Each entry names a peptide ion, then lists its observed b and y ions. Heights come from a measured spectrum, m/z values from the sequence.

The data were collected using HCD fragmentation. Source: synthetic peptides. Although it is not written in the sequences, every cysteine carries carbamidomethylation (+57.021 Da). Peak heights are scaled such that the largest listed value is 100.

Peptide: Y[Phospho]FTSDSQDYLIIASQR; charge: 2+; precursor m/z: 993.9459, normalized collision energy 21
175.119[9] (y_1)
303.178[9] (y_2)
390.210[46] (y_3)
391.105[12] (b_2)
461.247[86] (y_4)
492.153[15] (b_3)
574.331[100] (y_5)
687.415[44] (y_6)
694.212[5] (b_5)
798.897[33] (y_14++)
800.499[26] (y_7)
909.303[11] (b_7)
963.562[11] (y_8)
1024.330[5] (b_8)
1078.589[19] (y_9)
1187.393[12] (b_9)
1206.648[5] (y_10)
1293.680[22] (y_11)
1300.477[27] (b_10)
1408.707[9] (y_12)
1413.561[36] (b_11)
1495.739[19] (y_13)
1526.645[25] (b_12)
1597.682[11] (b_13)

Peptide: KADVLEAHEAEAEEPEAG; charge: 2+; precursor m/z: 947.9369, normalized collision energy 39
147.076[10] (y_2)
200.139[16] (b_2)
276.119[18] (y_3)
315.166[33] (b_3)
373.172[100] (y_4)
414.235[15] (b_4)
497.254[53] (b_9++)
527.319[18] (b_5)
532.772[38] (b_10++)
597.293[52] (b_11++)
632.812[23] (b_12++)
656.361[19] (b_6)
697.333[8] (b_13++)
727.398[39] (b_7)
864.457[39] (b_8)
993.500[35] (b_9)
1064.537[17] (b_10)
1193.580[19] (b_11)
1264.617[14] (b_12)
1393.659[8] (b_13)
1522.702[6] (b_14)

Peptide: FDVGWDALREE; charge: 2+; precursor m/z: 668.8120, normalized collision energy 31
148.060[2] (y_1)
263.103[90] (b_2)
362.171[11] (b_3)
419.193[10] (b_4)
433.204[18] (y_3)
459.719[4] (y_7++)
537.764[6] (y_9++)
546.288[17] (y_4)
595.285[1] (b_10++)
605.272[5] (b_5)
617.325[43] (y_5)
720.299[2] (b_6)
732.352[77] (y_6)
791.336[2] (b_7)
918.432[33] (y_7)
975.453[100] (y_8)
1060.521[2] (b_9)
1074.521[24] (y_9)
1189.548[12] (y_10)

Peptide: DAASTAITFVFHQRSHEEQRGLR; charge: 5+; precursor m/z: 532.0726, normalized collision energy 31
175.119[5] (y_1)
187.071[26] (b_2)
258.108[7] (b_3)
315.196[8] (y_5++)
379.717[3] (y_6++)
465.911[3] (y_11+++)
511.598[5] (y_12+++)
560.621[15] (y_13+++)
593.643[20] (y_14+++)
642.666[40] (y_15+++)
676.349[100] (y_16+++)
714.043[34] (y_17+++)
737.723[35] (y_18+++)
771.405[6] (y_19+++)
800.416[4] (y_20+++)

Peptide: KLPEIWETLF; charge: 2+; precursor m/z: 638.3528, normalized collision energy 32
166.086[100] (y_1)
242.186[16] (b_2)
279.170[33] (y_2)
339.239[1] (b_3)
380.218[3] (y_3)
384.226[5] (b_6++)
448.747[4] (b_7++)
468.282[7] (b_4)
499.271[9] (b_8++)
509.261[2] (y_4)
581.366[30] (b_5)
695.340[2] (y_5)
767.445[27] (b_6)
896.488[37] (b_7)
997.535[74] (b_8)
1034.519[2] (y_8)
1110.619[25] (b_9)

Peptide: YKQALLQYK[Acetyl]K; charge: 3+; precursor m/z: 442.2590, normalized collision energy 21
147.113[8] (y_1)
240.644[2] (y_3++)
292.166[4] (b_2)
302.676[15] (b_5++)
304.674[16] (y_4++)
317.218[13] (y_2)
359.218[12] (b_6++)
361.216[23] (y_5++)
417.758[3] (y_6++)
423.248[18] (b_7++)
480.282[85] (y_3)
491.261[19] (b_4)
517.306[2] (y_8++)
581.353[12] (y_9++)
604.345[81] (b_5)
608.340[100] (y_4)
717.429[16] (b_6)
721.424[47] (y_5)

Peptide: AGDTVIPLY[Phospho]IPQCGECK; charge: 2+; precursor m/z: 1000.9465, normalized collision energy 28
147.113[2] (y_1)
244.093[3] (b_3)
307.143[2] (y_2)
345.140[10] (b_4)
444.209[42] (b_5)
493.208[2] (y_4)
557.293[15] (b_6)
653.238[6] (y_5)
722.804[24] (y_11++)
779.346[8] (y_12++)
878.349[59] (y_7)
965.428[1] (y_16++)
991.434[9] (y_8)
1234.463[10] (y_9)
1444.600[100] (y_11)
1557.684[8] (y_12)

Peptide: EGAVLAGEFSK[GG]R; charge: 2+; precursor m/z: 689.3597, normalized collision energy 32
175.119[7] (y_1)
187.071[9] (b_2)
258.108[37] (b_3)
357.177[15] (b_4)
417.257[3] (y_2)
454.733[2] (y_7++)
470.261[5] (b_5)
504.289[9] (y_3)
511.275[2] (y_8++)
541.298[1] (b_6)
651.357[19] (y_4)
780.400[12] (y_5)
837.421[85] (y_6)
908.458[100] (y_7)
1021.543[68] (y_8)
1120.611[8] (y_9)